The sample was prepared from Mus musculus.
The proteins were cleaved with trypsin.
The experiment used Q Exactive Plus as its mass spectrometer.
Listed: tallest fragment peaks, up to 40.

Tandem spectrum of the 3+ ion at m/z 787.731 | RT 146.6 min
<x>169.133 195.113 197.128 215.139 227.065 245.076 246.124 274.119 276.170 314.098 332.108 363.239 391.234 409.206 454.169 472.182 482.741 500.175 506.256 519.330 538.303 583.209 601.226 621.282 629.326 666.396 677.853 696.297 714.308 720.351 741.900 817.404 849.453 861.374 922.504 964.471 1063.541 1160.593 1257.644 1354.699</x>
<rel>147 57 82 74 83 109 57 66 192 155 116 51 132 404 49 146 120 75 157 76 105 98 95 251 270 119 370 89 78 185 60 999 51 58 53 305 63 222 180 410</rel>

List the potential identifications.
EDSWTLFKPPPVFPVDNSSAK [very high]

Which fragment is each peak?
817.404 (y8), 1354.699 (y13), 409.206 (y8++), 677.853 (y13++), 964.471 (y9), 629.326 (y12++), 621.282 (y6), 1160.593 (y11), 276.170 (FK internal), 720.351 (y7), 1257.644 (y12), 506.256 (y5), 314.098 (b3-H2O), 169.133 (PV-CO internal), 391.234 (PPPV internal), 482.741 (y9++), 332.108 (b3), 245.076 (b2), 538.303 (PPPVF internal), 601.226 (b5-H2O), 227.065 (b2-H2O), 197.128 (PV internal), 714.308 (b6-H2O), 500.175 (b4-H2O), 215.139 (TL internal), 274.119 (SW internal), 1063.541 (y10), 741.900 (y14++), 861.374 (b7-H2O), 195.113 (PP internal), 246.124 (SW-CO internal), 922.504 (y17++)